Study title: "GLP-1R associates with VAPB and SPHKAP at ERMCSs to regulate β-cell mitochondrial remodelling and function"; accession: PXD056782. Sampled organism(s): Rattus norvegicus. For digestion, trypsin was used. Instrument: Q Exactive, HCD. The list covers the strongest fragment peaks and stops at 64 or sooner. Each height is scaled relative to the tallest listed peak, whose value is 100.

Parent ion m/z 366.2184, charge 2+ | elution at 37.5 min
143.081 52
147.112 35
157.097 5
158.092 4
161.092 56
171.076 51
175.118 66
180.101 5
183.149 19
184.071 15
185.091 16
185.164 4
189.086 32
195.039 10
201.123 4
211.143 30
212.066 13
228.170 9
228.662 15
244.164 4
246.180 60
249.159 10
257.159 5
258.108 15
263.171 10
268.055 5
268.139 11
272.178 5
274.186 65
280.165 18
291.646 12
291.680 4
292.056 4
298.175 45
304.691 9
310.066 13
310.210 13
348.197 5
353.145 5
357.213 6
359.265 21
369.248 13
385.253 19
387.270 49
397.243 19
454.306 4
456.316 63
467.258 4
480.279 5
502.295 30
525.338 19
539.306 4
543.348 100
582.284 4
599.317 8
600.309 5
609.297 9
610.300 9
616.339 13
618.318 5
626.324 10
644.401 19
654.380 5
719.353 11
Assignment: STSLPVK
Probability: 0.60
Next best: STSPLVK (0.30)
Precursor neutral mass: 730.422 Da
Assigned peaks for the first candidate:
- y1, 147.112
- y2, 246.180
- y4, 456.316
- y4^2, 228.662
- y5, 543.348
- y5^2, 272.178
- y6, 644.401
- b2, 189.086
- y2-H2O, 228.170
- y5-H2O, 525.338
- y5-H2O^2, 263.171
- b2-H2O, 171.076
- b3-H2O, 258.108
- a2, 161.092
- precursor-H2O^2, 357.213
- LP-CO internal, 183.149
- SL internal, 201.123
- LP internal, 211.143
- SLP-H2O internal, 280.165
- SLP internal, 298.175
- LPV internal, 310.210
- SLPV internal, 397.243